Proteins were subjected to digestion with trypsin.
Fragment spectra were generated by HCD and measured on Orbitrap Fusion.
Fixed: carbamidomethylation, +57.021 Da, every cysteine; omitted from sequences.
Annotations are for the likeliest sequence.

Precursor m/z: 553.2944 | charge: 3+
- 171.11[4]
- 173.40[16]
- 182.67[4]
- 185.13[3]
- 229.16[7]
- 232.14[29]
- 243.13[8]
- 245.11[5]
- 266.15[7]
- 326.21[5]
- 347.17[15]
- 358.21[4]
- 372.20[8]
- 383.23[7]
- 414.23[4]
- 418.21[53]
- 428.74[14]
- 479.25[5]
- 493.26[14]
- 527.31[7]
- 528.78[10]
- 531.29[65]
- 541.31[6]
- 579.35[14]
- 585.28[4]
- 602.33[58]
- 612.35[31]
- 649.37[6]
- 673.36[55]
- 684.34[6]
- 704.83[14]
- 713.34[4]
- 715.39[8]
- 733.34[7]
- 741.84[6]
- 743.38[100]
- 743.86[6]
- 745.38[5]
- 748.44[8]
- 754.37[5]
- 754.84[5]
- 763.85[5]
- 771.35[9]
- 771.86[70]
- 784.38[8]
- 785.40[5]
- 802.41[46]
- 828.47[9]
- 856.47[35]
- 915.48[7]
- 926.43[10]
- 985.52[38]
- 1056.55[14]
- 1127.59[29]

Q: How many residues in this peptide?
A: The peptide is 16 residues long.

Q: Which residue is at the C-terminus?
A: R (arginine).

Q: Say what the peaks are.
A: 232.14 y2 +GR; 347.17 y3 +D; 418.21 y4 +A; 531.29 y5 +I; 266.15 y5^2; 602.33 y6 +A; 673.36 y7 +A; 802.41 y8 +E; 541.31 b5; 612.35 b6 +A; 743.38 b7 +M; 372.20 b7^2; 856.47 b8 +L; 428.74 b8^2; 985.52 b9 +E; 493.26 b9^2; 1056.55 b10 +A; 528.78 b10^2; 1127.59 b11 +A; 828.47 a8; 171.11 int IG; 185.13 int AI; 243.13 int LE

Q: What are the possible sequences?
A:
#1 DRIGVAMLEAAIADGR (confidence 99%)

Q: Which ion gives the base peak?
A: The ion b7 gives the peak at m/z 743.38; it corresponds to the first 7 residues (DRIGVAM), charge 1+.

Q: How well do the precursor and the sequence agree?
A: Theory gives m/z 553.2945; the error is then -0.2 ppm.

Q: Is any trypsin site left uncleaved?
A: The peptide has 1, after R2.